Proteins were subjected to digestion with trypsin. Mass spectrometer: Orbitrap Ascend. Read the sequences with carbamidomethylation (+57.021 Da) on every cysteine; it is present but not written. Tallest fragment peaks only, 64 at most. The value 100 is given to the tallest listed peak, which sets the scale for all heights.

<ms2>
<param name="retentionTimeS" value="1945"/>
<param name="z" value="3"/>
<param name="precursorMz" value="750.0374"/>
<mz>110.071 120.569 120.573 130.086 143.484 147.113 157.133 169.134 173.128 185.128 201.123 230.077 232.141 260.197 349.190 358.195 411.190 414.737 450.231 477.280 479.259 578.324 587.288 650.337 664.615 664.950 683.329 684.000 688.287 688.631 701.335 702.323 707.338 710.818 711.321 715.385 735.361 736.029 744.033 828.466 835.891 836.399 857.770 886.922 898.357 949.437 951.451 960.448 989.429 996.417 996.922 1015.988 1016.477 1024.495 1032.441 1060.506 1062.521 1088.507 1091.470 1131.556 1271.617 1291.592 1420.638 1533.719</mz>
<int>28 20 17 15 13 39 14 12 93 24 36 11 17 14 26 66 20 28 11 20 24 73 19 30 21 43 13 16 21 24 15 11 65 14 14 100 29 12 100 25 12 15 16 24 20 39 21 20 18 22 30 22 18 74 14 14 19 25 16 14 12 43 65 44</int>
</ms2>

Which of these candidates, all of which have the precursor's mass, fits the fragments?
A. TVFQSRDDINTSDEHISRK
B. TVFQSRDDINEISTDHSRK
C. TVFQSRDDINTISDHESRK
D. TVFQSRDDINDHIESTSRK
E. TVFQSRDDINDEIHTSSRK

Answer: E
Matched fragment ions of the b and y series: 7 for A, 7 for B, 7 for C, 11 for D and 19 for E.

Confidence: very strong
Identified fragments: 110.07: imm. H | 130.09: y1-NH3 | 147.11: y1 | 173.13: a2 | 201.12: b2 | 230.08: int. ND | 349.19: y6-H2O^2 | 358.20: y6^2 | 414.74: y7^2 | 477.28: y4 | 479.26: y8^2 | 578.32: y5 | 650.34: y11^2 | 683.33: y17^3 | 710.82: b12^2 | 711.32: b12^2 13C | 715.39: y6 | 744.03: prec-H2O^3 | 828.47: y7 | 835.89: b14^2 | 836.40: b14^2 13C | 886.92: y15^2 | 949.44: b8 | 1015.99: y17-NH3^2 | 1024.50: y17^2 | 1062.52: b9 | 1291.59: b11 | 1420.64: b12 | 1533.72: b13